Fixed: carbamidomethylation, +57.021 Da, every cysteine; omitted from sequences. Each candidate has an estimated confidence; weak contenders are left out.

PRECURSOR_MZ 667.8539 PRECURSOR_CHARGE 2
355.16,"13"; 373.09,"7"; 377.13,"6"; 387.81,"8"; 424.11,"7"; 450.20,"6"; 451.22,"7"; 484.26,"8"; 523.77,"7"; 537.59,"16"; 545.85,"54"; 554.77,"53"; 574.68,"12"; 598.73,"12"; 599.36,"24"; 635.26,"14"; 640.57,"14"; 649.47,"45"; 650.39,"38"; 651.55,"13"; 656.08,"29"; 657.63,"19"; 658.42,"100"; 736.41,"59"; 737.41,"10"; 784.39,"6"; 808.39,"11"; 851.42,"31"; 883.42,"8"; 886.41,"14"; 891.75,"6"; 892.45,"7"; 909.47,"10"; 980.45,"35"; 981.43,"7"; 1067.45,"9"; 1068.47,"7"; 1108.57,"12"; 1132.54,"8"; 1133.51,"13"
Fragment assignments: 355.16: b3, 424.11: y4, 484.26: b4, 545.85: y10-H2O^2+, 554.77: y10^2+, 599.36: b5, 658.42: prec-H2O^2+, 736.41: y7, 737.41: y7 isotope, 851.42: y8, 883.42: a8, 980.45: y9, 981.43: y9 isotope, 1108.57: y10
Call: ILQEDPTNTAAR[Label:13C(6)]
Conf.: 90%
Next best: none
PTMs: a heavy SILAC label on R12 | Chemical formula: C49[13C]6H93N17O21 | Precursor mass error: -0.1 ppm | Intensity explained: 55% | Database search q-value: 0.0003 | From protein: ER membrane protein complex subunit 2 (EMC2, Q15006) | Location: 113-124 | Stretches of unproven order: P6-N8, T9-R12

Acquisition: The biological material was derived from Homo sapiens. Experimental condition: strain: Flp-In T-REx 293; material: cells; time: 3 h induction. The sample was digested using trypsin. Tandem mass spectra were obtained on LTQ Orbitrap Elite. The fragment scans are low resolution (about ±0.5 m/z).